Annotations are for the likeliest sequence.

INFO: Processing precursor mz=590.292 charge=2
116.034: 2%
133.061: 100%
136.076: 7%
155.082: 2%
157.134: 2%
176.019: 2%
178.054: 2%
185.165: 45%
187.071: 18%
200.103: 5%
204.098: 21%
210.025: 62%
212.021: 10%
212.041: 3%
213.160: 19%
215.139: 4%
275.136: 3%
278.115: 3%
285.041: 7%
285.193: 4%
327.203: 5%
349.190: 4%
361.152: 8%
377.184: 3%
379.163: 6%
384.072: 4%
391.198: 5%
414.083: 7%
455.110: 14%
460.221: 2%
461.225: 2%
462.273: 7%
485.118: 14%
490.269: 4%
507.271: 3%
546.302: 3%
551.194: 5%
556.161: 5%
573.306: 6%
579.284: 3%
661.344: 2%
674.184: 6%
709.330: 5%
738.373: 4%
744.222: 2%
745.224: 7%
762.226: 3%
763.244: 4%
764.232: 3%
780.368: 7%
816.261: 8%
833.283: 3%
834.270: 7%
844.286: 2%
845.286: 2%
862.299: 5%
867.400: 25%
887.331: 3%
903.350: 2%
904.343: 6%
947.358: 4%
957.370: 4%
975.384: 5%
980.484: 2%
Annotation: b3 200.103, y4 507.271, y6 709.330, y7 780.368, y8 867.400, y9 980.484
Sequences that fit:
1. AGAISASDFNAR, probability 90%
Modified residues: none; Molecular formula: C49H78N16O18; Theoretical neutral mass: 1178.5680 Da; Matched intensity: 9%; Precursor neutral mass: 1178.569 Da; Order not fixed by the main ion series: A1-A3, S7-D8, F9-R12

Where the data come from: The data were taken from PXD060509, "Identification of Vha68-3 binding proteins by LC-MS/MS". Sample: Drosophila melanogaster. Experimental condition: strain: S2 cell line; material: cells; extract: anti-HA immunoprecipitate, in-gel digest. The peptides come from proteins digested with trypsin. The mass spectrometer was Orbitrap Fusion Lumos. The peak lists were processed by MaxQuant, which moves fragments of known charge to their 1+ m/z.